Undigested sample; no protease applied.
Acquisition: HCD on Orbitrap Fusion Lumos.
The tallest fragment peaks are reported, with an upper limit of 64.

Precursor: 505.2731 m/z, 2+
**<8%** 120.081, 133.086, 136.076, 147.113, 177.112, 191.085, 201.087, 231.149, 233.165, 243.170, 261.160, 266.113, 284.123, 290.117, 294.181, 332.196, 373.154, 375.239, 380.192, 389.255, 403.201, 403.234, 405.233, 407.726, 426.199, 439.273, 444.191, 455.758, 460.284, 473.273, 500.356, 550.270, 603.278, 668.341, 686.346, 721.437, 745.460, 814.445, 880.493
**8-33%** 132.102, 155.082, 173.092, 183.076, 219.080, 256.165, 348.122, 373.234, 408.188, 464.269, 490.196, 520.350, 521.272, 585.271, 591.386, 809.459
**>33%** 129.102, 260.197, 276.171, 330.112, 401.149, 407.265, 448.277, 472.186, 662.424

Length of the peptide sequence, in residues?
9 residues in total.

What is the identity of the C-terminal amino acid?
That is leucine or isoleucine (L/I).

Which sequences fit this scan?
1. EAM(+15.99)AAIFKI: 99%

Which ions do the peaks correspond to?
F immonium = 120.081; y1 = 132.102; a2 = 173.092; b2-H2O = 183.076; AM(+15.99)-CO internal = 191.085; b2 = 201.087; AM(+15.99) internal = 219.080; IF-CO internal = 233.165; y2-NH3 = 243.170; AAI internal = 256.165; y2 = 260.197; IF internal = 261.160; FK internal = 276.171; b3-CH4SO = 284.123; AM(+15.99)A internal = 290.117; b3-H2O = 330.112; AIF internal = 332.196; b3 = 348.122; y7-CH4SO++ = 373.234; y3-H2O = 389.255; b4-H2O = 401.149; M(+15.99)AAI internal = 403.201; AAIF internal = 403.234; y7++ = 405.233; y3 = 407.265; b5-CH4SO = 426.199; b5-H2O = 472.186; precursor-CH4SO++ = 473.273; b5 = 490.196; y4 = 520.350; b6-H2O = 585.271; y5 = 591.386; b6 = 603.278; y6 = 662.424; b7-CH4SO = 686.346; y7-CH4SO = 745.460; y7 = 809.459; b8-CH4SO = 814.445; y8 = 880.493

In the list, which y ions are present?
y1, y2, y3, y4, y5, y6, y7 and y8.

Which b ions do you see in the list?
b2, b3, b5 and b6.

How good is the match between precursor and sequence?
Theory gives m/z 505.2730; the error is then +0.2 ppm.

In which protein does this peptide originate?
Mitogen-activated protein kinase kinase kinase 2 (MAP3K2, Q9Y2U5), residues 565 to 573 (not unique: other genes encoding it, 1).